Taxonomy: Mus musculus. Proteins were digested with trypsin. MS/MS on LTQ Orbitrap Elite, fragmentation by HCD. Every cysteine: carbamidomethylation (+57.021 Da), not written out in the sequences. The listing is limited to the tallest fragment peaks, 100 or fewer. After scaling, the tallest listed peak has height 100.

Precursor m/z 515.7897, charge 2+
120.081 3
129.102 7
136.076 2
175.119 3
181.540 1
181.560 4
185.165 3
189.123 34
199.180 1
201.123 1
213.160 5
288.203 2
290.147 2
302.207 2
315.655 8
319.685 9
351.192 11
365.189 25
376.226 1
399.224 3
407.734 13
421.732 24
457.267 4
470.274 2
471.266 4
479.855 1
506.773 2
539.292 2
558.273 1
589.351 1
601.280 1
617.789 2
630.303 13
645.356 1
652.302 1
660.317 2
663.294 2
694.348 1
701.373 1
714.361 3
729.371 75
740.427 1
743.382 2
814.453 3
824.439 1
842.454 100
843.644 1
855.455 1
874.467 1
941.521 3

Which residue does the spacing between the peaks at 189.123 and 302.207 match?
They sit 113.084 apart, and that matches leucine or isoleucine (L/I) (residue mass 113.084).

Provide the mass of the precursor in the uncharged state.
The value is 1029.565 Da, the product of (m/z − 1.00728) and 2.

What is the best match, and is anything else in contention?
KGVGGACVLVA
Est. probability: 99%

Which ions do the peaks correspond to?
189.12 [y2], 302.21 [y3], 470.27 [b6], 630.30 [b7], 315.66 [b7^2], 729.37 [b8], 365.19 [b8^2], 842.45 [b9], 421.73 [b9^2], 941.52 [b10], 471.27 [b10^2], 824.44 [b9-H2O], 701.37 [a8], 185.17 [int VL-CO], 213.16 [int VL]

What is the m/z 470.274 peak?
m/z 470.274 is labelled b6, which refers to the first 6 residues (KGVGGA), charge 1+.

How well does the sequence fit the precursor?
The calculated value is m/z 515.7893, and the resulting error is +0.7 ppm.

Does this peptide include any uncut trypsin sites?
1, on the C-terminal side of K1.

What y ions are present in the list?
y2 and y3.